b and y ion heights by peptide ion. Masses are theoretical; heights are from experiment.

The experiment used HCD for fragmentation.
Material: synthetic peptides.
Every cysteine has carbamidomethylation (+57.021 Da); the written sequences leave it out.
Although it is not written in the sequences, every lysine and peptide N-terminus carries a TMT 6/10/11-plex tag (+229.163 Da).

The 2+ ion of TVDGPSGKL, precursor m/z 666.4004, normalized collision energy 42
331.2179; 59 (b1)
430.2863; 20 (b2)
489.3598; 10 (y2)
545.3132; 100 (b3)
546.3813; 11 (y3)
600.8531; 4 (b8++)
602.3347; 12 (b4)
633.4133; 5 (y4)
699.3875; 2 (b5)
730.4661; 14 (y5)
786.4195; 4 (b6)
787.4875; 63 (y6)
843.4410; 4 (b7)
902.5145; 12 (y7)
1001.5829; 6 (y8)

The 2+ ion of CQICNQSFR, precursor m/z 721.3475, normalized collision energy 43
175.1190; 85 (y1)
322.1874; 16 (y2)
390.2009; 53 (b1)
409.2194; 14 (y3)
518.2595; 100 (b2)
537.2780; 9 (y4)
631.3435; 57 (b3)
651.3209; 13 (y5)
791.3741; 23 (b4)
811.3516; 19 (y6)
905.4171; 17 (b5)
924.4356; 9 (y7)
1033.4757; 7 (b6)
1052.4941; 12 (y8)
1267.5760; 5 (b8)

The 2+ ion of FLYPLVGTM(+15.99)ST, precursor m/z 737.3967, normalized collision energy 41
120.0655; 2 (y1)
207.0975; 1 (y2)
354.1329; 2 (y3)
377.2386; 31 (b1)
490.3227; 56 (b2)
653.3860; 100 (b3)
750.4388; 11 (b4)
863.5228; 40 (b5)
962.5912; 4 (b6)
1019.6127; 4 (b7)

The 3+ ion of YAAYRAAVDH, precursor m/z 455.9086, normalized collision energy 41
156.0768; 100 (y1)
271.1037; 23 (y2)
370.1721; 3 (y3)
393.2336; 19 (b1)
427.7397; 25 (b5++)
441.2092; 3 (y4)
463.2583; 10 (b6++)
464.2707; 33 (b2)
487.2462; 1 (y9++)
498.7769; 16 (b7++)
512.2463; 4 (y5)
535.3077; 41 (b3)
548.3110; 6 (b8++)
605.8245; 28 (b9++)
668.3475; 1 (y6)
698.3711; 9 (b4)
902.4479; 1 (y8)
925.5093; 2 (b6)
973.4850; 3 (y9)
996.5464; 1 (b7)

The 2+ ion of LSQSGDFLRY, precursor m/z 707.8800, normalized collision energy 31
182.0812; 2 (y1)
338.1823; 1 (y2)
343.2543; 18 (b1)
430.2863; 8 (b2)
451.2664; 2 (y3)
558.3448; 10 (b3)
598.3348; 65 (y4)
617.3431; 26 (b9++)
645.3769; 5 (b4)
702.3984; 5 (b5)
713.3617; 1 (y5)
770.3832; 3 (y6)
817.4253; 100 (b6)
857.4152; 9 (y7)
964.4937; 31 (b7)
985.4738; 7 (y8)
1072.5059; 36 (y9)
1077.5778; 12 (b8)

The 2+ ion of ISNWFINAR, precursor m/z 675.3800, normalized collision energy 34
175.1190; 76 (y1)
246.1561; 14 (y2)
343.2543; 83 (b1)
360.1990; 14 (y3)
430.2863; 21 (b2)
473.2831; 12 (y4)
544.3292; 40 (b3)
620.3515; 18 (y5)
730.4086; 74 (b4)
806.4308; 18 (y6)
877.4769; 75 (b5)
920.4737; 17 (y7)
990.5610; 35 (b6)
1007.5057; 100 (y8)
1104.6040; 22 (b7)
1175.6411; 19 (b8)

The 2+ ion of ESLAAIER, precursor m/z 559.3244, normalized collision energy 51
175.1190; 100 (y1)
304.1616; 10 (y2)
359.2128; 39 (b1)
417.2456; 5 (y3)
446.2448; 74 (b2)
488.2827; 5 (y4)
559.3198; 89 (y5)
630.3660; 83 (b4)
672.4039; 2 (y6)
701.4031; 18 (b5)
759.4359; 6 (y7)

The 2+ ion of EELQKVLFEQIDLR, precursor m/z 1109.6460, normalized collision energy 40
175.1190; 29 (y1)
288.2030; 100 (y2)
359.2128; 13 (b1)
403.2299; 4 (y3)
488.2554; 23 (b2)
516.3140; 1 (y4)
601.3395; 12 (b3)
644.3726; 10 (y5)
649.9078; 10 (b7++)
723.4421; 5 (b8++)
729.3980; 13 (b4)
773.4152; 4 (y6)
787.9633; 9 (b9++)
851.9926; 7 (b10++)
920.4836; 5 (y7)
930.5433; 4 (y13++)
966.0482; 6 (b12++)
1033.5676; 7 (y8)
1086.6559; 19 (b5)
1132.6361; 6 (y9)
1185.7244; 9 (b6)
1298.8083; 6 (b7)
1445.8768; 3 (b8)
1489.8939; 2 (y10)
1574.9194; 3 (b9)
1731.0366; 2 (y12)
1931.0890; 2 (b12)

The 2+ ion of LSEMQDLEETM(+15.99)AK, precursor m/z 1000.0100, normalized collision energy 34
343.2543; 76 (b1)
376.2757; 67 (y1)
430.2863; 33 (b2)
447.3128; 48 (y2)
559.3289; 71 (b3)
594.3483; 5 (y3)
690.3694; 38 (b4)
695.3959; 10 (y4)
818.4280; 29 (b5)
824.4385; 10 (y5)
933.4549; 100 (b6)
953.4811; 10 (y6)
1046.5389; 24 (b7)
1066.5652; 10 (y7)
1175.5815; 33 (b8)
1181.5922; 5 (y8)
1304.6241; 14 (b9)
1405.6719; 5 (b10)

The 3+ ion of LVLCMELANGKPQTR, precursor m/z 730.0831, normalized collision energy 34
175.1190; 40 (y1)
343.2543; 60 (b1)
442.3227; 40 (b2)
501.2780; 20 (y4)
555.4067; 20 (b3)
607.3644; 40 (y9++)
715.4374; 100 (b4)
817.4212; 20 (y12++)
844.4856; 20 (b11++)
846.4779; 20 (b5)
873.9633; 40 (y13++)
923.4974; 40 (y14++)
975.5204; 40 (b6)

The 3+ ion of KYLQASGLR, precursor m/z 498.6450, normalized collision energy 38
175.1190; 100 (y1)
288.2030; 4 (y2)
294.2177; 36 (b1++)
345.2245; 7 (y3)
375.7494; 52 (b2++)
432.2914; 48 (b3++)
496.3207; 83 (b4++)
503.2936; 31 (y5)
531.8392; 45 (b5++)
575.3552; 46 (b6++)
587.4281; 6 (b1)
603.8660; 95 (b7++)
631.3522; 33 (y6)
660.4080; 29 (b8++)
744.4363; 16 (y7)
750.4915; 2 (b2)
863.5755; 3 (b3)
907.4996; 22 (y8)
1206.7247; 2 (b7)

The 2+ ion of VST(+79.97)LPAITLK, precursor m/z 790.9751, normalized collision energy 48
329.2386; 100 (b1)
376.2757; 86 (y1)
416.2707; 43 (b2)
436.2943; 1 (y6++)
489.3598; 33 (y2)
590.4075; 43 (y3)
703.4915; 12 (y4)
774.5287; 5 (y5)
871.5814; 18 (y6)
984.6655; 2 (y7)

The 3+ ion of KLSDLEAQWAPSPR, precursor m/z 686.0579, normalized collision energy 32
175.1190; 4 (y1)
228.6319; 2 (y4++)
272.1717; 6 (y2)
294.2177; 8 (b1++)
350.7597; 7 (b2++)
359.2037; 2 (y3)
394.2757; 8 (b3++)
421.2194; 1 (y7++)
451.7892; 100 (b4++)
456.2565; 32 (y4)
508.3312; 15 (b5++)
527.2936; 26 (y5)
572.8525; 52 (b6++)
587.4281; 2 (b1)
608.3711; 32 (b7++)
672.4004; 72 (b8++)
713.3729; 28 (y6)
765.4401; 16 (b9++)
800.9586; 21 (b10++)
841.4315; 12 (y7)
893.0010; 2 (b12++)
902.5712; 4 (b4)
912.4686; 17 (y8)
941.5273; 3 (b13++)
1015.6552; 1 (b5)
1041.5112; 7 (y9)
1144.6978; 4 (b6)
1154.5953; 16 (y10)
1215.7349; 4 (b7)
1269.6222; 2 (y11)
1343.7935; 4 (b8)
1356.6543; 3 (y12)
1469.7383; 2 (y13)

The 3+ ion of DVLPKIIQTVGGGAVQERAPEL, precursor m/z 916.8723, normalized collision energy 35
345.1971; 62 (b1)
358.1973; 25 (y3)
444.2656; 50 (b2)
506.3338; 56 (b5++)
557.3496; 69 (b3)
562.8758; 94 (b6++)
585.3355; 25 (y5)
619.4178; 100 (b7++)
683.4471; 88 (b8++)
733.9709; 88 (b9++)
783.5052; 50 (b10++)
812.0159; 25 (b11++)
840.5267; 12 (b12++)
842.4366; 12 (y7)
869.0374; 25 (b13++)
904.5559; 31 (b14++)
941.5051; 12 (y8)
954.0901; 25 (b15++)
1096.6337; 56 (y19++)
1126.5851; 12 (y11)
1153.1757; 19 (y20++)
1183.6066; 100 (y12)
1202.7098; 19 (y21++)
1282.6750; 38 (y13)
1383.7227; 38 (y14)
1511.7812; 31 (y15)
1624.8654; 25 (y16)